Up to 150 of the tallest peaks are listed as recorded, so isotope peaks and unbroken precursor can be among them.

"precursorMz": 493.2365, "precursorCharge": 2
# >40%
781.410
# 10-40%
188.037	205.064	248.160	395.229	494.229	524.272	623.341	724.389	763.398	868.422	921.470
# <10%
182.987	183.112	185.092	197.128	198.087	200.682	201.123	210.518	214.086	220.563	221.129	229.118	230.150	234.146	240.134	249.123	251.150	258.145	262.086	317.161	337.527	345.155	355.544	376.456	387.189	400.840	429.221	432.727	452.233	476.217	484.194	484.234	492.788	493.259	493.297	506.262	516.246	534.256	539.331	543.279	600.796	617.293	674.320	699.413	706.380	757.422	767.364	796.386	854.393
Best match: GM[Oxidation]GTVEFTK
Estimated confidence: almost certain, 99%
Next best: none
Calculated mass: 984.4586 Da; Precursor mass error: -0.2 ppm; Bond coverage: 6 of 8; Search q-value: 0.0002; Species: Saccharomyces cerevisiae; Order taken from the database: G1-M2, T8-K9
Assigned peaks:
int(TV-H2O) 183.112
b3-CH4SO 198.087
int(TV) 201.123
b2 205.064
int(FT-CO) 221.129
int(VE) 229.118
y2-H2O 230.150
int(GTV-H2O) 240.134
y2 248.160
int(FT) 249.123
int(GTV) 258.145
b3 262.086
int(GTVE) 387.189
y3 395.229
precursor-H2O²⁺ 484.234
y4-H2O 506.262
y4 524.272
y5 623.341
b7-CH4SO 674.320
y6-H2O 706.380
y6 724.389
y7-H2O 763.398
y7 781.410

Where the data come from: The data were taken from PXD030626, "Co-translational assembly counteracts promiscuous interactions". Species sampled: Saccharomyces cerevisiae. Protein digestion was performed with trypsin. Measurements were performed with Orbitrap Fusion Lumos as the instrument. Charge deconvolution was applied to those fragments whose charge was readable.